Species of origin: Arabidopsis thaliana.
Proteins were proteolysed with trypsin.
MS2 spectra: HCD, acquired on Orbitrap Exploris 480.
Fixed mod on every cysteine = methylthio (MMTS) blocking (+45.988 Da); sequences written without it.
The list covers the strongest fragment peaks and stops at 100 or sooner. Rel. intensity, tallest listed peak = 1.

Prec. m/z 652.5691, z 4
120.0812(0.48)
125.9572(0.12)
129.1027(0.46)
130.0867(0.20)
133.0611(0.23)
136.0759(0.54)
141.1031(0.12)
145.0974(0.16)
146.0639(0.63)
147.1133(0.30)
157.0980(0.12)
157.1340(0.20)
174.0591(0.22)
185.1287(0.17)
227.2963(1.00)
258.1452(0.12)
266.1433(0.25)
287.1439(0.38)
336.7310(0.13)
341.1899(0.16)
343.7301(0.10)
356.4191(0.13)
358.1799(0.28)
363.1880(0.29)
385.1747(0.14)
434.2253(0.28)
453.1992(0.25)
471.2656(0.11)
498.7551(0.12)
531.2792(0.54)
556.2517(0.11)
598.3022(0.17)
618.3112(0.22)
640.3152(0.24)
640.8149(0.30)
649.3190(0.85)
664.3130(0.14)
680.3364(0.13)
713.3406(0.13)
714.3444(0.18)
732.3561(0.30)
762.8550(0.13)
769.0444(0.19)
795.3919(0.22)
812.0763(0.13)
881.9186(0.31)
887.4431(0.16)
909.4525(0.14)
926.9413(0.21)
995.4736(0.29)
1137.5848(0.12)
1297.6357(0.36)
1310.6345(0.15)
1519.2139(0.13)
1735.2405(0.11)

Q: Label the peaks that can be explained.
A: y1+ 147.11 | y3+ 363.19 | y4+ 434.23 | y5+ 531.28 | y5++ 266.14 | y6+ 618.31 | y7+ 732.36 | y12+ 1297.64 | y12++ 649.32 | y17++ 926.94 | y22+++ 812.08 | b1+ 174.06 | b2+ 287.14 | b3+ 358.18 | b4+ 471.27 | b11+ 1310.63 | b15++ 881.92 | y1-H2O+ 129.10 | y1-NH3+ 130.09 | y2-H2O+ 258.15 | y7-H2O+ 714.34 | y12-H2O++ 640.32 | a1+ 146.06 | internal LA-CO 157.13 | internal LA 185.13 | internal PASE 385.17 | internal PPEE 453.20 | imm F 120.08 | y12-H2O++ isotope 640.81

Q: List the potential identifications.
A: {"[Acetyl]-MLAIFHEAFAHPPEELNSPASEK": "99%"}

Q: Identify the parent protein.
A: Uncharacterized protein AT4g27450 (F27G19.50, Q9SZS0), residues 1 to 23 (not unique: other genes encoding it, 1).

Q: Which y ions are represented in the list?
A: y1, y3, y4, y5, y6, y7, y12, y17 and y22.